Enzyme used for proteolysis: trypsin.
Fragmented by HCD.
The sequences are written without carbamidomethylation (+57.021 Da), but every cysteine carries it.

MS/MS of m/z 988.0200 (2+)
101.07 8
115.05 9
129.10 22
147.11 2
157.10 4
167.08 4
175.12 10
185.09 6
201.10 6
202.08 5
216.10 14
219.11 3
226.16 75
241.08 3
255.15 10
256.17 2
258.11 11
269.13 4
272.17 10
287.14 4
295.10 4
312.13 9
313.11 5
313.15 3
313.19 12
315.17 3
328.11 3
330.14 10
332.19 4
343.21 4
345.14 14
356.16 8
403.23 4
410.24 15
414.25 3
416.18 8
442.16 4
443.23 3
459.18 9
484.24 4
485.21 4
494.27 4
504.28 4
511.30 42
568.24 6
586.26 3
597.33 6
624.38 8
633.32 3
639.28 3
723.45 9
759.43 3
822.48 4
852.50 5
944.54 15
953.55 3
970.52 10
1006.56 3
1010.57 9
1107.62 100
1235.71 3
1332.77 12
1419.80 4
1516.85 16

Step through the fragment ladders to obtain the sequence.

The precursor m/z of 988.0200 at charge 2+ translates to a neutral mass of 1974.025 Da.

y ions in order from the C-terminus, measured from water plus a proton (19.018):
y1 175.12: +156.10 = R
y2 272.17: +97.05 = P
y3 343.21: +71.04 = A
y4 414.25: +71.04 = A
y5 511.30: +97.05 = P
y6 624.38: +113.08 = L/I
y7 723.45: +99.07 = V
y8 852.50: +129.05 = E
y9 953.55: +101.05 = T
y10 1010.57: +57.02 = G
y11 1107.62: +97.05 = P
y12 1235.71: +128.09 = K
y13 1332.77: +97.06 = P
y14 1419.80: +87.03 = S
y15 1516.85: +97.05 = P
Between the last y ion and the whole peptide (MH+): 458.18 = an unresolved gap

The b series goes from the N-terminus, and its starting value is a proton (1.007):
b ion 115.05: +114.04 = a gap consistent with N, or G + G
b ion 202.08: +87.03 = S
b ion 330.14: +128.06 = Q
b ion 459.18: +129.04 = E

The steps fix <114.04>SQEPSPKPGTEVLPAAPR, where a mass stands for residues that they leave open. Any L could be I.

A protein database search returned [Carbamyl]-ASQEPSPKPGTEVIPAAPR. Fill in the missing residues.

- [Carbamyl]-A: calculated 114.043, observed 114.04
Total: 1974.017 Da calculated, 1974.025 Da from the precursor.

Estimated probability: 99%
Assigned peaks: {"175.12": "y1", "272.17": "y2", "343.21": "y3", "414.25": "y4", "511.30": "y5", "624.38": "y6", "723.45": "y7", "852.50": "y8", "953.55": "y9", "1010.57": "y10", "1107.62": "y11", "1235.71": "y12", "1332.77": "y13", "1419.80": "y14", "1516.85": "y15", "115.05": "b1", "202.08": "b2", "330.14": "b3", "459.18": "b4", "255.15": "y2-NH3", "494.27": "y5-NH3", "312.13": "b3-H2O", "313.11": "b3-NH3", "442.16": "b4-NH3", "157.10": "int(PS-CO)", "167.08": "int(PS-H2O)", "185.09": "int(PS)", "216.10": "int(SQ)", "226.16": "int(PK)", "258.11": "int(QE)", "313.19": "int(SPK)", "345.14": "int(SQE)", "410.24": "int(PSPK)", "484.24": "int(PGTEV)", "597.33": "int(PGTEVI)", "101.07": "imm(Q)"}